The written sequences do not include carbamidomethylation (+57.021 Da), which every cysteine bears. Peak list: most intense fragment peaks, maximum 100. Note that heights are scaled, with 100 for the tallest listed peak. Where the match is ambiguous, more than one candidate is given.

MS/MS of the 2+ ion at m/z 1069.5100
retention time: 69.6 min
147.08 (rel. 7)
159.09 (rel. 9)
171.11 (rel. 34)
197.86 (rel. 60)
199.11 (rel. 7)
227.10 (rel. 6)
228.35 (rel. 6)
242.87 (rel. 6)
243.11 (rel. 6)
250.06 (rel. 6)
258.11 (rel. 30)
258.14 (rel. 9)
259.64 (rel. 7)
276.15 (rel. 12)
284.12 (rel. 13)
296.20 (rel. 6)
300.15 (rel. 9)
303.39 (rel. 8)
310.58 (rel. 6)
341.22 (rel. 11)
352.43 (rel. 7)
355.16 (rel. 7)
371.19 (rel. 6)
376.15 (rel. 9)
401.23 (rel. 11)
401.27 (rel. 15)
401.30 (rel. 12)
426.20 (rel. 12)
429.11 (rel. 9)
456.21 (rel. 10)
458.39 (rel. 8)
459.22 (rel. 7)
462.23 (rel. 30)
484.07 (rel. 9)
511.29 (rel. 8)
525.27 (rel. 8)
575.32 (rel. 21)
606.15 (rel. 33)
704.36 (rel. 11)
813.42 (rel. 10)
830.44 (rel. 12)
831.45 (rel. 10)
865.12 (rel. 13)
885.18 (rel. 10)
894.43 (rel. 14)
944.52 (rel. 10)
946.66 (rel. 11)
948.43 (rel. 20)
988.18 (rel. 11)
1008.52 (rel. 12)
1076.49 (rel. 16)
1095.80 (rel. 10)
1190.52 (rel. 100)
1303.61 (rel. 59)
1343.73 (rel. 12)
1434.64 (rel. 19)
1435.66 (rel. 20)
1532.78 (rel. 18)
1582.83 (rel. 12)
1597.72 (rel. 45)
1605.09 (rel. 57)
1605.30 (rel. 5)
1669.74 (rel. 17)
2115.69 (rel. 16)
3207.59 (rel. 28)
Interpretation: AVIGEAYMLNQDEELWEK (very high, 99%)
Modifications: none
Chemical formula: C95H144N22O32S
Intensity explained: 41%
Peak assignments: {"1190.52": "y9", "1303.61": "y10", "1597.72": "y12", "171.11": "b2", "462.23": "y3", "258.11": "int(GEA)", "575.32": "y4", "948.43": "y7", "1434.64": "b13", "1076.49": "y8", "276.15": "y2", "704.36": "b7", "341.22": "b4", "159.09": "imm. W", "258.14": "y2-H2O", "300.15": "int(IGE)", "371.19": "int(IGEA)"}

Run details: The biological source of the sample is Schistosoma mansoni. Sample conditions: material: esophageal fragment of adult worm; time: adult, 45 days after mouse infection. Peptides were produced with trypsin as the protease. Note that the instrument was Q Exactive HF.